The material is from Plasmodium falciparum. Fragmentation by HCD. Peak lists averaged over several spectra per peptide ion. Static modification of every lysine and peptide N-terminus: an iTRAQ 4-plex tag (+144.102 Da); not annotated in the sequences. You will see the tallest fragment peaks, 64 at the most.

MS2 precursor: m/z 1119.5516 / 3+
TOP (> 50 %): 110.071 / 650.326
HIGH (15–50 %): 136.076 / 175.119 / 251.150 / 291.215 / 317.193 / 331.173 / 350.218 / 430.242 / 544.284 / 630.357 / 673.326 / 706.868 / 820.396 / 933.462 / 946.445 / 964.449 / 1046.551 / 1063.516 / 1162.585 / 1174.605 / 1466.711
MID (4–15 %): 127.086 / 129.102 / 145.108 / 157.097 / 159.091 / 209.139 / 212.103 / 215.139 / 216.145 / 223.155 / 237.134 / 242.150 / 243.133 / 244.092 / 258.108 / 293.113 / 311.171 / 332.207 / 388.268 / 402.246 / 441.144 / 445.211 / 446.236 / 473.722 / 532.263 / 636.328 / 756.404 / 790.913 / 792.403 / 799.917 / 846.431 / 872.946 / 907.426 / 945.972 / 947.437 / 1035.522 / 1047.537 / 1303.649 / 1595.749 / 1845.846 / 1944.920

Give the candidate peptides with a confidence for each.
ADVNEFSGVVHLVSYEYEQISSEALEAAR - 99%

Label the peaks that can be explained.
175.119 = y1 | 317.193 = y3 | 446.236 = y4 | 630.357 = y6 | 846.431 = y8 | 933.462 = y9 | 1046.551 = y10 | 1174.605 = y11 | 1303.649 = y12 | 1466.711 = y13 | 1595.749 = y14 | 1845.846 = y16 | 1944.920 = y17 | 216.145 = b1 | 331.173 = b2 | 430.242 = b3 | 544.284 = b4 | 673.326 = b5 | 820.396 = b6 | 907.426 = b7 | 964.449 = b8 | 1063.516 = b9 | 1162.585 = b10 | 650.326 = b11++ | 706.868 = b12++ | 756.404 = b13++ | 799.917 = b14++ | 945.972 = b16++ | 946.445 = b8-H2O | 790.913 = b14-H2O++ | 402.246 = a3 | 792.403 = a6 | 1035.522 = a9 | 129.102 = int(GV-CO) | 157.097 = int(GV) | 209.139 = int(VH-CO) | 215.139 = int(LE-CO) | 223.155 = int(HL-CO) | 237.134 = int(VH) | 242.150 = int(QI) | 243.133 = int(LE) | 244.092 = int(NE) | 251.150 = int(HL) | 258.108 = int(EQ) | 293.113 = int(YE) | 350.218 = int(VHL) | 110.071 = Imm-H | 136.076 = Imm-Y | 145.108 = cleaved tag | 947.437 = b8-H2O iso1 | 1047.537 = y10 iso1

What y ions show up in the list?
y1, y3, y4, y6, y8, y9, y10, y11, y12, y13, y14, y16 and y17.

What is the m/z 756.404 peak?
Peak m/z 756.404 -> b13++: the first 13 residues (ADVNEFSGVVHLV), charge 2+.

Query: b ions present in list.
b1, b2, b3, b4, b5, b6, b7, b8, b9, b10, b11, b12, b13, b14 and b16.